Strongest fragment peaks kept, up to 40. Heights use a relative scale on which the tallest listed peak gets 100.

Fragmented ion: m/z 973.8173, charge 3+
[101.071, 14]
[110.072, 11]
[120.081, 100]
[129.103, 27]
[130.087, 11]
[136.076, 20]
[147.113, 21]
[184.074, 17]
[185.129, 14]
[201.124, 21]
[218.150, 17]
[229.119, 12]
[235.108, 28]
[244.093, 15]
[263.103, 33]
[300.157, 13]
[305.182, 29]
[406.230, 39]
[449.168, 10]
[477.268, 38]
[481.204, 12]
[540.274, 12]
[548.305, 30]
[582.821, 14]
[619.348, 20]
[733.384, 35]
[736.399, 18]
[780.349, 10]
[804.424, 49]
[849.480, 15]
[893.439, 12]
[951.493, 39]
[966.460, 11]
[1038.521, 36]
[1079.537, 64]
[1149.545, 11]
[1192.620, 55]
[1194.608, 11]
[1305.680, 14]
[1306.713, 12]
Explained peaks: 147.113 = y1, 218.150 = y2, 305.182 = y3, 406.230 = y4, 477.268 = y5, 548.305 = y6, 619.348 = y7, 733.384 = y8, 804.424 = y9, 951.493 = y10, 1038.521 = y11, 201.124 = b2, 736.399 = b7, 849.480 = b8, 1079.537 = b10, 540.274 = b10^2+, 1192.620 = b11, 129.103 = y1-H2O, 130.087 = y1-NH3, 1149.545 = y12-NH3, 185.129 = int. IA, 229.119 = int. ID, 235.108 = int. SF, 244.093 = int. DQ, 263.103 = int. DF, 300.157 = int. GIE, 449.168 = int. ADFD, 481.204 = int. HIDD, 101.071 = Imm-Q, 110.072 = Imm-H, 120.081 = Imm-F
Match: ISVGIEHIDDIIADFDQSFANAAATSAK, 99%
Elemental formula: C128H199N33O45
Calculated monoisotopic mass: 2918.4298 Da
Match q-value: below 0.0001
Observed mass: 2918.430 Da
Stretches of unproven order: I1-S2, V3-H7, I12-Q17

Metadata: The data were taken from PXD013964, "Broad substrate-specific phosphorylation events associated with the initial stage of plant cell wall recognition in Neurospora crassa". The sample was obtained from Neurospora crassa. Sample details: strain: FGSC 2489; genotype: wild type; medium: Vogel's salts, pre-grown on 2% sucrose; treatment: D-galacturonic acid + L-rhamnose; dose: 1 mM each; time: 2 minute. Proteins were proteolysed with trypsin. Instrument of acquisition: Q Exactive.